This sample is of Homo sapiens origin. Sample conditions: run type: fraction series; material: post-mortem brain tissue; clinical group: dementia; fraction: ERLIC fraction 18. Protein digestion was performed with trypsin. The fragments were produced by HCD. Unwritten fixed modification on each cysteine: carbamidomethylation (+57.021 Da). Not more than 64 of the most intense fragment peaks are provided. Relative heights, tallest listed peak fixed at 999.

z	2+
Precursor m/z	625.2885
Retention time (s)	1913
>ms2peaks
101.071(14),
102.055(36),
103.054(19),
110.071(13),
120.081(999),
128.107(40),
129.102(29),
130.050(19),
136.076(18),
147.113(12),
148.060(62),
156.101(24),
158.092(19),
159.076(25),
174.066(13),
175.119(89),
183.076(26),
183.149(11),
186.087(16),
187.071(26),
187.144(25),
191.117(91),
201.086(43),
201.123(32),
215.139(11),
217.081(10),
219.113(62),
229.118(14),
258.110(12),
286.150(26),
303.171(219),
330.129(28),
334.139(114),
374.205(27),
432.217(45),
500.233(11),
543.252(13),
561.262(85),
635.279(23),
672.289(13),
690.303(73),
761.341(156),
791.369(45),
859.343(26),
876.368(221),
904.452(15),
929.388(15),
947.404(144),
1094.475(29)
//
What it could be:
1) [Acetyl]-LFADAEEEQR | almost certain, 99%
Modified residues: acetylation on the N-terminus | Molecular formula: C53H80N14O21 | Monoisotopic mass: 1248.5622 Da | Precursor error: +0.2 ppm | Cleavages seen: 9 of 9 | Source protein: Vesicle-fusing ATPase (NSF, P46459) | Location: 305-314
Assignments: 101.071 Q immonium; 102.055 E immonium; 120.081 F immonium; 128.107 a1+; 156.101 b1+; 158.092 y1-NH3+; 159.076 internal-AD-CO; 175.119 y1+; 183.076 internal-AE-H2O; 187.071 internal-AD; 191.117 internal-FA-CO; 201.086 internal-AE; 219.113 internal-FA; 258.110 internal-EQ; 286.150 y2-NH3+; 303.171 b2+; 330.129 internal-AEE; 334.139 internal-FAD; 374.205 b3+; 432.217 y3+; 543.252 y4-H2O+; 561.262 y4+; 672.289 y5-H2O+; 690.303 y5+; 761.341 y6+; 859.343 y7-NH3+; 876.368 y7+; 929.388 b8-H2O+; 947.404 b8+; 1094.475 y9+